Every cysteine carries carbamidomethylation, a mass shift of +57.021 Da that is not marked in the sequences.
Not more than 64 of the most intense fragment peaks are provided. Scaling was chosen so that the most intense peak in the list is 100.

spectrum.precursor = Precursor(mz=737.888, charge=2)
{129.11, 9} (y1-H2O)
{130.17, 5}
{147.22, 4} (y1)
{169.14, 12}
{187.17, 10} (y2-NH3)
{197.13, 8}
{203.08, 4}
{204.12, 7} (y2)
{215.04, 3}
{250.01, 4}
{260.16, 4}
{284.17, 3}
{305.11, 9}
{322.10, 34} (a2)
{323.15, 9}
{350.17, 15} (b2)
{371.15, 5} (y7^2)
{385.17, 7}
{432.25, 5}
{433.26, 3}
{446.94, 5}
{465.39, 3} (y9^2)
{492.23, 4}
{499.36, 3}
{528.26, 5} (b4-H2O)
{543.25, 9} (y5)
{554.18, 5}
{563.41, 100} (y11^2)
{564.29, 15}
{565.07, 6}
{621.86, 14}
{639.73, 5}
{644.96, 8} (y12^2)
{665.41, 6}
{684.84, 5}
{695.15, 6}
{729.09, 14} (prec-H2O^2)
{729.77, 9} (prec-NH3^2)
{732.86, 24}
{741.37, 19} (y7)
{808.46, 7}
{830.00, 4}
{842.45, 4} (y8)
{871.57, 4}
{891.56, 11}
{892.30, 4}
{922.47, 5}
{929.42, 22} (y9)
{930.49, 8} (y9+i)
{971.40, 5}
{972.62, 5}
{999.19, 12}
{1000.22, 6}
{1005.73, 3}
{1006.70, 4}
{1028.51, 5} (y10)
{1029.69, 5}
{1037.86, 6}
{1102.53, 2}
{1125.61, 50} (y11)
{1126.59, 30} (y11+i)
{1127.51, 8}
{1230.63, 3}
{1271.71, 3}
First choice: WYPVSTPTPNKGK, 99%
Modified residues: none
Chemical formula: C69H103N17O19
Theoretical neutral mass: 1473.7616 Da
From protein: RAS protein activator like 2 (Rasal2, E9PW37)
Location: 413-425
Taxon: Mus musculus
Neutral mass: 1473.761 Da
Order not fixed by the main ion series: P7-T8, P9-K11

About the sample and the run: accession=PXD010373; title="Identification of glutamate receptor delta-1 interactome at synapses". Sample organism: Mus musculus. Sample details: strain: Swiss; material: brain synaptic membrane fraction; time: postnatal day 15; extract: immunoprecipitation, on-bead tryptic digest. Digestion: trypsin. Data were collected with HCD fragmentation on Orbitrap Fusion Lumos. Fragment m/z values are accurate only to about 0.5.